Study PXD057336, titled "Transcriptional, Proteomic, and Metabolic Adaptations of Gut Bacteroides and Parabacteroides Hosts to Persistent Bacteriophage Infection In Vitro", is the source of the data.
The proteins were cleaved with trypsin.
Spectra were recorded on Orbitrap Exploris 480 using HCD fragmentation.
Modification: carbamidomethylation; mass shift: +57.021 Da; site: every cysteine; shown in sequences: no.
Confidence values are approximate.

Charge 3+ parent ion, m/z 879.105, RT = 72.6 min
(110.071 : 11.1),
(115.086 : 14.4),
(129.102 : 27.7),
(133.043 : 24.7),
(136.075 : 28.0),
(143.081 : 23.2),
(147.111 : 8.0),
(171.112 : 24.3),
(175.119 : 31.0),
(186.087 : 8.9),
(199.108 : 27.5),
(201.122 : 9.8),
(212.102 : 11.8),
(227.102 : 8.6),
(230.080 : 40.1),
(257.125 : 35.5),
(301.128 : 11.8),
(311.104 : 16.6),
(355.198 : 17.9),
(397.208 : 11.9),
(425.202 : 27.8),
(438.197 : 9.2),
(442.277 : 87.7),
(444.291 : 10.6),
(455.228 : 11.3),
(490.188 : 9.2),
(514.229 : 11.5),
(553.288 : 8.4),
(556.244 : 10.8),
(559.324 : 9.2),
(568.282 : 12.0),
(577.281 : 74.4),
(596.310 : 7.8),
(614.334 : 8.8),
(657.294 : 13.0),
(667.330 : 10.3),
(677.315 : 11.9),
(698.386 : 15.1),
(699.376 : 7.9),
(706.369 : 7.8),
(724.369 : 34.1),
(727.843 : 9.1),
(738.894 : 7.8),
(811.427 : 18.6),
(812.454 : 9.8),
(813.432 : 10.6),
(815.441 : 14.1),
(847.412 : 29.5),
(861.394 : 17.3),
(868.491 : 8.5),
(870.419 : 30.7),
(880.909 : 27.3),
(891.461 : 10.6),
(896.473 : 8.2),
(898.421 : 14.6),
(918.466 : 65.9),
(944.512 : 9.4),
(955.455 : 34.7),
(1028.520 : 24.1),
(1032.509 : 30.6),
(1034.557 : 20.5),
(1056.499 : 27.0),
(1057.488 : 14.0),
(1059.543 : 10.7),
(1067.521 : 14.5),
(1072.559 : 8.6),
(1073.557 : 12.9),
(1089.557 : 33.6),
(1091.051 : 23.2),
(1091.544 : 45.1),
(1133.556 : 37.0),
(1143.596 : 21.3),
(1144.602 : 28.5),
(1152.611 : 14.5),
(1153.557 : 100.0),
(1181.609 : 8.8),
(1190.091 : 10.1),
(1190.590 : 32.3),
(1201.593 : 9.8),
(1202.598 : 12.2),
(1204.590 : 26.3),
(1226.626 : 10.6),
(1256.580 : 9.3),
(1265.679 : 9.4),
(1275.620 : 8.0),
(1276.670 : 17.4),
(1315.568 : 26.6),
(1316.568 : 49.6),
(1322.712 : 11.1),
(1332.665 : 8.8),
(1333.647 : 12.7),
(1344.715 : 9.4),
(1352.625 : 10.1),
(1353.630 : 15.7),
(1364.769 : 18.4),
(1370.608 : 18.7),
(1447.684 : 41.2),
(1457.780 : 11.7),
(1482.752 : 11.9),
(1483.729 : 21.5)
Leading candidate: AANPTPEKPFVLGCPTGSSPLGM(ox)YK (0.99)
PTMs: oxidation on M23
Monoisotopic mass: 2634.2822 Da
Bonds covered: 13 of 24
Order taken from the database: P4-T5, P6-V11, P20-L21, G22-Y24
What each peak is:
147.11: y(1)
514.23: y(4)
724.37: y(6)
898.42: y(8)
955.46: y(9)
1056.50: y(10)
1153.56: y(11)
577.28: y(11)++
657.29: y(12)++
1370.61: y(13)
1091.05: y(20)++
1190.09: y(22)++
143.08: b(2)
257.13: b(3)
455.23: b(5)
1152.61: b(11)
1265.68: b(12)
1322.71: b(13)
1482.75: b(14)
129.10: y(1)-H2O
891.46: y(9)-CH4SO
1089.56: y(11)-CH4SO
438.20: b(5)-NH3
568.28: b(11)-NH3++
115.09: a(2)
355.20: int PEK
425.20: int PTPE
698.39: int PEKPFV
133.04: Imm-C(cam)
136.08: Imm-Y
1091.54: y(20)++ iso1